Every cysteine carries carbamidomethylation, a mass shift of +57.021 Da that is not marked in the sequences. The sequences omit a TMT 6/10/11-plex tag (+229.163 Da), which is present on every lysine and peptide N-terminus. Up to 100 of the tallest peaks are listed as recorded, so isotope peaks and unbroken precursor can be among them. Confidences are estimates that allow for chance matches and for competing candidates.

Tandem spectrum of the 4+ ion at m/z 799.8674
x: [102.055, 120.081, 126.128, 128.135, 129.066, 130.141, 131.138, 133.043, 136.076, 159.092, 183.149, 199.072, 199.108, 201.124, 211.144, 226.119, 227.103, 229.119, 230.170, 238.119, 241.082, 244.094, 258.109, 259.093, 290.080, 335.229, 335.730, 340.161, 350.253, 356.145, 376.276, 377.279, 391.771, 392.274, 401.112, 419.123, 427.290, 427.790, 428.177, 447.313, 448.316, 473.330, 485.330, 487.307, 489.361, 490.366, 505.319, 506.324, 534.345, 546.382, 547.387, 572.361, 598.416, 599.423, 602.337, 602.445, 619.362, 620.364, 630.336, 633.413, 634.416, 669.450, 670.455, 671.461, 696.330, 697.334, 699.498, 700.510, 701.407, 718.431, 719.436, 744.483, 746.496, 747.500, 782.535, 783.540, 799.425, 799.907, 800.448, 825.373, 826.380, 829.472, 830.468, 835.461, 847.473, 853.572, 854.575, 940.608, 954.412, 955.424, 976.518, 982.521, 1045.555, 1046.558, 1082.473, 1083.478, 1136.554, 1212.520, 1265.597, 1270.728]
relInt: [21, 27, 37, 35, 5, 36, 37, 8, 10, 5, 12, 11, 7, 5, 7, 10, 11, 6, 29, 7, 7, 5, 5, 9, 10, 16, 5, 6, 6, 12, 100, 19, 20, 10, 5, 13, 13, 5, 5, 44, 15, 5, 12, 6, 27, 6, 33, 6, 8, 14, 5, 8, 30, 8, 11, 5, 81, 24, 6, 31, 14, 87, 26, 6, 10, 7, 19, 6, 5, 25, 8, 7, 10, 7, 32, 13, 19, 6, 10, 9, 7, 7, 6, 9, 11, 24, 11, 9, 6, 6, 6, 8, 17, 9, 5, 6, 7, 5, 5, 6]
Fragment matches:
m/z 102.055: immonium E
m/z 126.128: tag reporter
m/z 128.135: tag reporter
m/z 130.141: tag reporter
m/z 131.138: tag reporter
m/z 133.043: immonium C(cam)
m/z 199.108: int. PE-CO
m/z 201.124: int. EV-CO
m/z 227.103: int. PE
m/z 229.119: int. EV
m/z 230.170: whole tag
m/z 241.082: int. EE-H2O
m/z 244.094: int. EN
m/z 259.093: int. EE
m/z 290.080: int. EC
m/z 356.145: int. PEE
m/z 376.276: y1
m/z 377.279: y1 iso1
m/z 401.112: int. EEC-H2O
m/z 419.123: int. EEC
m/z 485.330: b3
m/z 487.307: y2-H2O
m/z 505.319: y2
m/z 506.324: y2 iso1
m/z 598.416: b4
m/z 599.423: b4 iso1
m/z 602.337: y3-NH3
m/z 619.362: y3
m/z 620.364: y3 iso1
m/z 669.450: b5
m/z 670.455: b5 iso1
m/z 671.461: b5 iso2
m/z 701.407: y4-NH3
m/z 718.431: y4
m/z 719.436: y4 iso1
m/z 782.535: b6
m/z 783.540: b6 iso1
m/z 847.473: y5
m/z 853.572: b7
m/z 854.575: b7 iso1
m/z 940.608: b8
m/z 976.518: y6
m/z 1136.554: y7
m/z 1265.597: y8
m/z 1270.728: b11
Proposed peptide: LAALALASSENSS[Phospho]T[Phospho]PEECEEVNEK
Estimated confidence: uncertain
Close rivals: LAALALASSENS[Phospho]ST[Phospho]PEECEEVNEK (outside chance); LAALALASSENS[Phospho]S[Phospho]TPEECEEVNEK (outside chance)
The fragments leave the site open.
Protein match: Nucleolar protein 56 (Nop56, Q9D6Z1) | Location: 454-477 | Taxon: Mus musculus | Neutral mass: 3195.440 Da

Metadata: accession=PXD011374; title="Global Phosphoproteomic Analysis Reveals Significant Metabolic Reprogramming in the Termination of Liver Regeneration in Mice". The sample was prepared from Mus musculus. The sample: material: liver; extract: phosphopeptides (IMAC enrichment). Enzymatic digestion was performed using trypsin. Precursors were fragmented using HCD; instrument: Q Exactive Plus.